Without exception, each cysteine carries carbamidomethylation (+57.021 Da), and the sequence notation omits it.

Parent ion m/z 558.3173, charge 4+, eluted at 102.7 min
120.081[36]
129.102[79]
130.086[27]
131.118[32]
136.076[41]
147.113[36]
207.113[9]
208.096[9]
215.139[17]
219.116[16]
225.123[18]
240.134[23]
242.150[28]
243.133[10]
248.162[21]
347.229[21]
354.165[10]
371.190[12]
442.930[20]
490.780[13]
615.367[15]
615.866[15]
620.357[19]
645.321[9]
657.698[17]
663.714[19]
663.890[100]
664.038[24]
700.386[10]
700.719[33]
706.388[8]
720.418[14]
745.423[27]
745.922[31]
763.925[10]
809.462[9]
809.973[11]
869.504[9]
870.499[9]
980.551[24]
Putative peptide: LQELEKYPGIQTRVLDVTK (confidence 99%)
Elemental formula: C100H168N26O31
Error: +1.4 ppm
Backbone bonds with an ion: 10 of 18
Protein: Dehydrogenase/reductase SDR family member 6 (BDH2, Q9BUT1)
Position in protein: 43-61
Protein's organism: Homo sapiens
Order not fixed by the main ion series: L4-E5, G9-D16
Peak labels:
  147.113 y1
  248.162 y2
  347.229 y3
  615.367 y11^2+
  663.890 y12^2+
  442.930 y12^3+
  745.423 y13^2+
  809.462 y14^2+
  663.714 y17^3+
  706.388 y18^3+
  242.150 b2
  371.190 b3
  129.102 y1-18
  130.086 y1-17
  225.123 b2-17
  354.165 b3-17
  215.139 internal EL-28
  243.133 internal EL
  136.076 immonium Y
  615.866 y11^2+ iso1
  745.922 y13^2+ iso1

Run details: The sample analysed here came from Homo sapiens. The peptides come from proteins digested with trypsin. Fragmentation method: HCD.